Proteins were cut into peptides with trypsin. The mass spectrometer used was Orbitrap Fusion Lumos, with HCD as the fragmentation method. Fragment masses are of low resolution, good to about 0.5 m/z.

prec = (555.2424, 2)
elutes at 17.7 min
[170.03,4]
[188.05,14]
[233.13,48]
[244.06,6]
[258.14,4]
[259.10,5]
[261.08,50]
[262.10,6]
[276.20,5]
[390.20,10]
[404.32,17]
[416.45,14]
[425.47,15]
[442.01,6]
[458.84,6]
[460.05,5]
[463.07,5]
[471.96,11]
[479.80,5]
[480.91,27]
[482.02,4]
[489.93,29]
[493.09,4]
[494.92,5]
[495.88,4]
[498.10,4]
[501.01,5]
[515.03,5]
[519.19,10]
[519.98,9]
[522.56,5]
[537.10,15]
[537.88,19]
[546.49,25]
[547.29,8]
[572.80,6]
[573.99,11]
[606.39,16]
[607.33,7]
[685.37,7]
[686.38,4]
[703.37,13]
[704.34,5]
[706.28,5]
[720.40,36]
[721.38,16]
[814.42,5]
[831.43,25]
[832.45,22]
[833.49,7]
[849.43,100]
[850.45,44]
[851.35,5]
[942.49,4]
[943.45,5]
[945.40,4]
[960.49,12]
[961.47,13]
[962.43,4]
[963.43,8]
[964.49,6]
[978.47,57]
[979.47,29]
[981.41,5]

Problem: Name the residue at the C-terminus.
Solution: K = lysine.

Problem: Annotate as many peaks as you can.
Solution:
  276.20 y2 +EK
  404.32 y3 +K
  519.19 y4 +D
  606.39 y5 +S
  720.40 y6 +N
  849.43 y7 +E
  425.47 y7++
  978.47 y8 +E
  489.93 y8++
  261.08 b2 +ME
  390.20 b3 +E
  706.28 b6 +NSD
  963.43 b8 +KE
  258.14 y2-H2O
  259.10 y2-NH3
  703.37 y6-NH3
  831.43 y7-H2O
  416.45 y7-H2O++
  960.49 y8-H2O
  961.47 y8-NH3
  480.91 y8-H2O++
  945.40 b8-H2O
  233.13 a2
  546.49 precursor-H2O++
  607.33 y5 isotope
  704.34 y6-NH3 isotope
  721.38 y6 isotope
  850.45 y7 isotope
  962.43 y8-NH3 isotope
  964.49 b8 isotope
  979.47 y8 isotope

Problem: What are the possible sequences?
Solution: MEENSDKEK
ID confidence: almost certain, 99%

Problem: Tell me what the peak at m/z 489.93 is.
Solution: Assignment for m/z 489.93: y8++, i.e. the last 8 residues (EENSDKEK), charge 2+.

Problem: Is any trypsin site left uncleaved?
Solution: Total missed: 1 (after K7).